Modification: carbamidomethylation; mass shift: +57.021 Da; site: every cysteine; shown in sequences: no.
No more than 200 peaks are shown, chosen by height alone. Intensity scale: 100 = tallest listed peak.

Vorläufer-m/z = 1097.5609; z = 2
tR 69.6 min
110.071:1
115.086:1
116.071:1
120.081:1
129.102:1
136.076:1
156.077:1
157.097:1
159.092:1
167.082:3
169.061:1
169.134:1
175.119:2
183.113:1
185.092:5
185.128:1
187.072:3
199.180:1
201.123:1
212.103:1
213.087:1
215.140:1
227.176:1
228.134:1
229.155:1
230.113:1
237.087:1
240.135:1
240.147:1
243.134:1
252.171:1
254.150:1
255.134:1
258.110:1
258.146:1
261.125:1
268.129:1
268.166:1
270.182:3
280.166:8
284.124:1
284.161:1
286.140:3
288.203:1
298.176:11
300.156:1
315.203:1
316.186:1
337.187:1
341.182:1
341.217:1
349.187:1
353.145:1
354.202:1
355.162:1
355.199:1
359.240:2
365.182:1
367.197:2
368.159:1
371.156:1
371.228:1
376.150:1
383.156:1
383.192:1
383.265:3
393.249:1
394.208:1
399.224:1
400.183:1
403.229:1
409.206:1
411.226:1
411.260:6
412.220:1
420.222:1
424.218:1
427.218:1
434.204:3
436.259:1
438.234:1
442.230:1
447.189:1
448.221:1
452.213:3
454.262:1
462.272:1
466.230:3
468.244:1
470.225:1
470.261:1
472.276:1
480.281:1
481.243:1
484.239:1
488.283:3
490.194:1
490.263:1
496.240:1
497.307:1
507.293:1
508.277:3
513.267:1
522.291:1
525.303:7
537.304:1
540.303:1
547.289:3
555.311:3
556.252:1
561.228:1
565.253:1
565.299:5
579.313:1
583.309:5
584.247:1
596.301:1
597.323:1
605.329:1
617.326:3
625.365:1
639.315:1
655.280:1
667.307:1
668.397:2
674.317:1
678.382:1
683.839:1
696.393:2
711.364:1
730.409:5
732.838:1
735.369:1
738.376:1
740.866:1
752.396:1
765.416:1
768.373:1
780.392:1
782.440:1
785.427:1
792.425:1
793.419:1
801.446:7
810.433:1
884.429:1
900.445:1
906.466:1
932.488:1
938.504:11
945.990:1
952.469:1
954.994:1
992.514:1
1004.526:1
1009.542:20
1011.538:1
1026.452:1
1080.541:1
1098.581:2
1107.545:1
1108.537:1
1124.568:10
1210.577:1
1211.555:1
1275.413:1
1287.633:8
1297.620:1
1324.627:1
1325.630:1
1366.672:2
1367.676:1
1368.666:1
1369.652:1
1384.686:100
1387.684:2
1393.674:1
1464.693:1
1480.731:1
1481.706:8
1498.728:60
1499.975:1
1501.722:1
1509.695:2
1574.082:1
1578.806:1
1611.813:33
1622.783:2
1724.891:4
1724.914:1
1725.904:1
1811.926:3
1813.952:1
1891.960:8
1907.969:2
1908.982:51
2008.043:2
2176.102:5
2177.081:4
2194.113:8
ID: EGVPSIINPYDAHALEEAIR 99%
Modifications: none; Theoretical neutral mass: 2193.1066 Da; Bonds covered: 18 of 19; Order not shown by the fragments: E1-G2
Fragment matches: y1 = 175.119, y2 = 288.203, y3 = 359.240, y4 = 488.283, y5 = 617.326, y6 = 730.409, y7 = 801.446, y8 = 938.504, y9 = 1009.542, y10 = 1124.568, y11 = 1287.633, y12 = 1384.686, y13 = 1498.728, y14 = 1611.813, y15 = 1724.891, y16 = 1811.926, y16²⁺ = 906.466, y17 = 1908.982, y17²⁺ = 954.994, y18 = 2008.043, y18²⁺ = 1004.526, b2 = 187.072, b3 = 286.140, b4 = 383.192, b5 = 470.225, b6 = 583.309, b7 = 696.393, b8 = 810.433, b13 = 1393.674, y9-NH3 = 992.514, y10-NH3 = 1107.545, y12-H2O = 1366.672, y12-H2O²⁺ = 683.839, y13-H2O = 1480.731, y13-NH3 = 1481.706, y13-H2O²⁺ = 740.866, y17-NH3 = 1891.960, y17-H2O²⁺ = 945.990, b2-H2O = 169.061, b3-H2O = 268.129, b4-H2O = 365.182, b5-H2O = 452.213, b6-H2O = 565.299, b7-H2O = 678.382, b8-H2O = 792.425, b15-H2O²⁺ = 780.392, a3 = 258.146, a4 = 355.199, a5 = 442.230, a6 = 555.311, a7 = 668.397, a8 = 782.440, prec = 2194.113, internal GV-CO = 129.102, internal GV = 157.097, internal PS-H2O = 167.082, internal SI-H2O = 183.113, internal PS = 185.092, internal AL = 185.128, internal II-CO = 199.180, internal SI = 201.123, internal NP = 212.103, internal LE-CO = 215.140, internal II = 227.176, internal IN = 228.134, internal LE = 243.134, internal GVP = 254.150, internal PY = 261.125, internal PSI-H2O = 280.166, internal VPS = 284.161, internal PSI = 298.176, internal GVPS = 341.182, internal IIN = 341.217, internal PYD = 376.150, internal PSII = 411.260, internal PYDA = 447.189, internal NPYD = 490.194, internal PSIIN = 525.303, internal PYDAH = 584.247, internal PYDAHA = 655.280, H immonium = 110.071, Y immonium = 136.076, y12-H2O M+1 = 1367.676, y15 M+1 = 1725.904

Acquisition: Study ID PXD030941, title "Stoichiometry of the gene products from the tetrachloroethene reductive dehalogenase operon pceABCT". Enzyme: trypsin. These spectra were measured on Orbitrap Exploris 480.